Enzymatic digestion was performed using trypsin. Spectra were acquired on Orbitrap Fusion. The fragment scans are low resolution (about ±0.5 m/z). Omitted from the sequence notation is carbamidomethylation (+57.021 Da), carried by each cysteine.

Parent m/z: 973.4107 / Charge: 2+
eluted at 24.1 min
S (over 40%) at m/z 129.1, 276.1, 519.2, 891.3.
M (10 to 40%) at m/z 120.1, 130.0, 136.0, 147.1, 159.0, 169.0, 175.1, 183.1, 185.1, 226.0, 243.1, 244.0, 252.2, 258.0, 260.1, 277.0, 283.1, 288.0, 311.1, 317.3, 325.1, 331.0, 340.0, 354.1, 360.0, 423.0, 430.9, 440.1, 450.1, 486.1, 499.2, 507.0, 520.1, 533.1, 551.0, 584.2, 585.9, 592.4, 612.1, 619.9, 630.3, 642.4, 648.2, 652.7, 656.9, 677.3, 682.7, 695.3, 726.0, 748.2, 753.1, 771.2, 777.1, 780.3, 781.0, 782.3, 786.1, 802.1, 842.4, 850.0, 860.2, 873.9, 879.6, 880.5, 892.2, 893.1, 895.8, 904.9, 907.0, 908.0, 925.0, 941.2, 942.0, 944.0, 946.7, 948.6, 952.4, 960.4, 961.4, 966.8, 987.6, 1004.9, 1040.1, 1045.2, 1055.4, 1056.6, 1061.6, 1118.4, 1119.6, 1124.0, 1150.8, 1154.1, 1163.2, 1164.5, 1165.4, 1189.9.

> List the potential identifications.
CDFQEDFLNEEPSTSK (confidence 0.99)

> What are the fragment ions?
F immonium: 120.1
y1-H2O: 129.1
y1: 147.1
b2-H2O: 258.0
b2: 276.1
b3: 423.0
y5: 519.2
y5 iso1: 520.1
b4-H2O: 533.1
b4: 551.0
y6-H2O: 630.3
y6: 648.2
b6-H2O or y7: 777.1
y8: 891.3
y8 iso1: 892.2
b8: 1055.4
b8 iso1: 1056.6